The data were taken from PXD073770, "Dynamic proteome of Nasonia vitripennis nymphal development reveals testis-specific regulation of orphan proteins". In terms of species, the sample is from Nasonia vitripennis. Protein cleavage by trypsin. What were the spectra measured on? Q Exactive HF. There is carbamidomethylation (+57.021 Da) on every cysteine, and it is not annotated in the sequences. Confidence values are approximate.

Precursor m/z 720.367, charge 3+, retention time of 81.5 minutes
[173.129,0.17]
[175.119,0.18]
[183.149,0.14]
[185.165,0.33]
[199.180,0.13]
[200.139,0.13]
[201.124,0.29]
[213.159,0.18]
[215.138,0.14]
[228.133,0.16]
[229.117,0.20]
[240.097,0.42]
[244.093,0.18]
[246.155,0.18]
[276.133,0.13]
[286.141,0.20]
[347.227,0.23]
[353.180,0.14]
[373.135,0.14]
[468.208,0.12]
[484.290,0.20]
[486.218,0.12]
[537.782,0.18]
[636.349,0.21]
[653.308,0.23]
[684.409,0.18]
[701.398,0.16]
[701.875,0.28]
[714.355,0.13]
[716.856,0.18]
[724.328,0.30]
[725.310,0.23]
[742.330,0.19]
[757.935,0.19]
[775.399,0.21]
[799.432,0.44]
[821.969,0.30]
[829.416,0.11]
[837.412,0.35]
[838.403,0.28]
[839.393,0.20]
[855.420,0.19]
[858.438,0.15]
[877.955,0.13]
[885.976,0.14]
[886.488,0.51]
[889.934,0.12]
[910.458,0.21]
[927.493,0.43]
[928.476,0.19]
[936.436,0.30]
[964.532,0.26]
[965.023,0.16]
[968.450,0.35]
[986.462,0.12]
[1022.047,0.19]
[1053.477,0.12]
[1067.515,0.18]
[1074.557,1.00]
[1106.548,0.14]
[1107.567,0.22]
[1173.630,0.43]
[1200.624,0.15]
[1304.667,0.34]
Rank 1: QQLDQELMVFQDSLHSLK
Est. probability: 99%
Elemental formula: C94H151N25O31S; Intensity explained: 55%; Cleavages seen: 9 of 17; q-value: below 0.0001; From protein: Prefoldin subunit 5 (100116199, A0A7M7LK25); Position in protein: 30-47; Measured neutral mass: 2158.079 Da; Residues the ladder does not order: Q1-E6, S13-L14, S16-K18
Interpreted peaks:
173.129 → int(SL-CO)
201.124 → int(SL)
229.117 → int(LD)
240.097 → b2-NH3
244.093 → int(DQ)
276.133 → int(FQ)
347.227 → y3
353.180 → b3-NH3
373.135 → int(DQE)
468.208 → b4-NH3
484.290 → y4
486.218 → int(LDQE)
537.782 → y9(2+)
684.409 → y6
714.355 → precursor-H2O(3+)
724.328 → b6-H2O
725.310 → b6-NH3
742.330 → b6
799.432 → y7
829.416 → y14-NH3(2+)
837.412 → b7-H2O
838.403 → b7-NH3
855.420 → b7
910.458 → y8-NH3
927.493 → y8
968.450 → b8-H2O
986.462 → b8
1067.515 → b9-H2O
1074.557 → y9
1173.630 → y10
1304.667 → y11